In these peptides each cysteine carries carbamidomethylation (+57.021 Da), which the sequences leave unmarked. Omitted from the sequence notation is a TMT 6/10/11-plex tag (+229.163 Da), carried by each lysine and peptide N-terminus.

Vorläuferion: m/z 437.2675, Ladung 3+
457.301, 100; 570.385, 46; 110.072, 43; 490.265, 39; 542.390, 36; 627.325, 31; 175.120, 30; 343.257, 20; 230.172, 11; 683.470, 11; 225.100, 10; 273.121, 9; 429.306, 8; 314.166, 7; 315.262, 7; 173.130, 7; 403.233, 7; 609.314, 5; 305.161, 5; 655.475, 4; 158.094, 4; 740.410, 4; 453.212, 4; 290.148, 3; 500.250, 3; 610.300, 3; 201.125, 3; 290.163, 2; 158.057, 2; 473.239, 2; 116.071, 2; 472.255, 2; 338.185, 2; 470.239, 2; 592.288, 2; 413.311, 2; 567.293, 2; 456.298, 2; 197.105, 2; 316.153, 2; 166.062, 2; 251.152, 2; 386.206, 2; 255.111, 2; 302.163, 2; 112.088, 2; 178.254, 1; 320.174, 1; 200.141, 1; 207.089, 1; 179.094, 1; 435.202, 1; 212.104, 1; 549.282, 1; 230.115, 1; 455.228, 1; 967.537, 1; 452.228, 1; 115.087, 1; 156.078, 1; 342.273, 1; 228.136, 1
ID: INLIHSLDR (99%)
PTMs: only the fixed ones
Chemical formula: C55[13C]4H101N16[15N]O16
Share of listed intensity explained: 93%
Cleavages seen: 8 of 8
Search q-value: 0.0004
Protein: Pyridoxal phosphate homeostasis protein (Dhaf_4047, B8FT41)
Residues: 92-100
Neutral mass: 1308.781 Da
Explained peaks: 457.301 b2; 570.385 b3; 110.072 imm(H); 490.265 y4; 542.390 a3; 627.325 y5; 175.120 y1; 343.257 b1; 230.172 whole tag; 683.470 b4; 225.100 HS internal; 273.121 y2-NH3; 429.306 a2; 314.166 y5++; 315.262 a1; 173.130 SL-CO internal; 403.233 y3; 609.314 y5-H2O; 305.161 y5-H2O++; 655.475 a4; 158.094 y1-NH3; 740.410 y6; 453.212 HSLD internal; 290.148 y2; 610.300 y5-NH3; 201.125 SL internal; 473.239 y4-NH3; 472.255 y4-H2O; 338.185 IHS internal; 197.105 HS-CO internal; 316.153 SLD internal; 251.152 IH internal; 386.206 y3-NH3; 112.088 imm(R-NH3); 320.174 IHS-H2O internal; 200.141 NL-CO internal; 207.089 HS-H2O internal; 967.537 y8; 228.136 NL internal

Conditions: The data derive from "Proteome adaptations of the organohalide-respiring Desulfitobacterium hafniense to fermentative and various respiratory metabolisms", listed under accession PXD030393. The sample was prepared from Desulfitobacterium hafniense DCB-2. Sample details: strain: DCB-2; material: cells; extract: OFF-Gel peptide fraction; fraction: 09. Proteins were cut into peptides with trypsin. Precursors were fragmented using HCD; instrument: Orbitrap Fusion Lumos.